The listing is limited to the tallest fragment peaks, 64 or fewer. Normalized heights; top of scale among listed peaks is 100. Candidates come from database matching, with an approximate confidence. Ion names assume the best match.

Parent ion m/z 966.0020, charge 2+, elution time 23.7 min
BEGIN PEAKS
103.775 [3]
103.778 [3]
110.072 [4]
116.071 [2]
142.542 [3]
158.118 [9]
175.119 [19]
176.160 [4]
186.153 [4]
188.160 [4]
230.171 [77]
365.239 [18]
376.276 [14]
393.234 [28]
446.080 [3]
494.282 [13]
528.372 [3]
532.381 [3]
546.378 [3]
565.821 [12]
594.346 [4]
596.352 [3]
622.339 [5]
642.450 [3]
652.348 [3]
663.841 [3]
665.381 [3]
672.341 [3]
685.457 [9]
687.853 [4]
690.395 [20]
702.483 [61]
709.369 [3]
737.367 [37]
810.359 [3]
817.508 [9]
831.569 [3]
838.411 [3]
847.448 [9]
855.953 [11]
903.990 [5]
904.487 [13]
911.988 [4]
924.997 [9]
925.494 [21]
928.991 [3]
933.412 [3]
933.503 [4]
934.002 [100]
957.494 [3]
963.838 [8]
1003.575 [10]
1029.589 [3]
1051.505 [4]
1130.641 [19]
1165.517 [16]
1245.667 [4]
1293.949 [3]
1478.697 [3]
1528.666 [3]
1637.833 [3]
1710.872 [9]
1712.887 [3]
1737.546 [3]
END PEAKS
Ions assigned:
175.119  y1
532.381  y2
702.483  y4
817.508  y5
393.234  b1
494.282  b2
622.339  b3
737.367  b4
838.411  b5
685.457  y4-NH3
1029.589  y7-CH4SO
1130.641  y8-CH4SO
1245.667  y9-CH4SO
1165.517  b8-CH4SO
365.239  a1
594.346  a3
709.369  a4
934.002  parent-CH4SO++
957.494  parent-NH3++
528.372  internal AVK[TMT6plex]
230.171  intact tag
Rank 1: [TMT6plex]-YTQDTM[Oxidation]EDAVK[TMT6plex]R
Confidence: 99%
Modified residues: a TMT 6/10/11-plex tag on the N-terminus, oxidation on M6 and a TMT 6/10/11-plex tag on K11; Calculated mass: 1929.9872 Da; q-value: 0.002; Measured neutral mass: 1929.989 Da

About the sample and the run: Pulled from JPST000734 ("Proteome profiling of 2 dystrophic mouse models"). Sample source (organism): Mus musculus. Proteins were digested with trypsin. Instrument used: Q Exactive. Fragmentation used: HCD.